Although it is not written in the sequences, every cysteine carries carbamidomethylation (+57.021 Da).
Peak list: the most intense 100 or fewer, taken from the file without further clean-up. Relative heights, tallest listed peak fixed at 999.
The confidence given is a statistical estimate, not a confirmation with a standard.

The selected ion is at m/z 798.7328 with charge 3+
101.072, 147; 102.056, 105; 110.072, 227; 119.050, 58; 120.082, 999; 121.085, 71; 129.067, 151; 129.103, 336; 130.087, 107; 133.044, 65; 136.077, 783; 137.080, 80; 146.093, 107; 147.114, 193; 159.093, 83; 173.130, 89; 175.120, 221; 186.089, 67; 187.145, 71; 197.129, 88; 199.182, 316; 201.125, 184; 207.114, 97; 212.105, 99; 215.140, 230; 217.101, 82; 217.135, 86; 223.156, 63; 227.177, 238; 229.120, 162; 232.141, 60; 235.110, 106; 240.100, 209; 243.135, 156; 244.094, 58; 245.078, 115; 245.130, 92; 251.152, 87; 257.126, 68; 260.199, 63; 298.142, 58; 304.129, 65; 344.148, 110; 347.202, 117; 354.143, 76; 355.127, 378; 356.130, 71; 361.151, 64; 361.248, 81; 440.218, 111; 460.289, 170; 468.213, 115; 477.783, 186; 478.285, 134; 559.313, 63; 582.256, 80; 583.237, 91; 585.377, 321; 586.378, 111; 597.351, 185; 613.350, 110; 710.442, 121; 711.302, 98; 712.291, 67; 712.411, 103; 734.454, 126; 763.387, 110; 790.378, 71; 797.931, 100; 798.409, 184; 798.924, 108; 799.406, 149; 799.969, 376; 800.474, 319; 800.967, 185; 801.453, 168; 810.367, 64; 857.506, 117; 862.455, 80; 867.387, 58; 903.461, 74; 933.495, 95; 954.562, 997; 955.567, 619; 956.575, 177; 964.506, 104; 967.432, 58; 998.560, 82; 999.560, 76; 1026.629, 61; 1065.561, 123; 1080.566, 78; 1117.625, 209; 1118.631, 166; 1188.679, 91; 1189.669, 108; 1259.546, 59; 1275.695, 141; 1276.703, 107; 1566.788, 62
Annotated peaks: 101.072: a1 | 102.056: immonium E | 110.072: immonium H | 120.082: immonium F | 121.085: immonium F M+1 | 136.077: immonium Y | 137.080: immonium Y M+1 | 175.120: y1 | 201.125: internal DL-CO | 207.114: internal SF-CO | 217.135: internal PF-CO | 223.156: internal LH-CO | 229.120: internal DL | 235.110: internal SF | 240.100: b2-NH3 | 244.094: internal QD | 245.078: internal DE | 245.130: internal PF | 251.152: internal LH | 257.126: b2 | 344.148: internal DLD | 347.202: y3 | 354.143: b3-H2O | 355.127: b3-NH3 | 356.130: b3-NH3 M+1 | 460.289: y4 | 468.213: b4-NH3 | 477.783: y8²⁺ | 478.285: y8²⁺ M+1 | 559.313: y9²⁺ | 582.256: b5-H2O | 583.237: b5-NH3 | 597.351: y5 | 710.442: y6 | 711.302: b6-H2O | 712.291: b6-NH3 | 810.367: b7-H2O | 857.506: y7 | 867.387: b8-H2O | 954.562: y8 | 955.567: y8 M+1 | 956.575: y8 M+2 | 1117.625: y9 | 1118.631: y9 M+1 | 1275.695: y11 | 1276.703: y11 M+1
Sequence: QQDLDEVGSFSAYPFLHLATR
Probability: 99%
Mods: none
Chemical formula: C108H160N28O34
Theoretical neutral mass: 2393.1652 Da
Error: +4.8 ppm
Explained intensity: 56%
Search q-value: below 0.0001
Neutral mass: 2393.177 Da

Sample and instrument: The specimen is from Candida albicans. Cleaved with trypsin. Acquisition: HCD on LTQ Orbitrap Elite.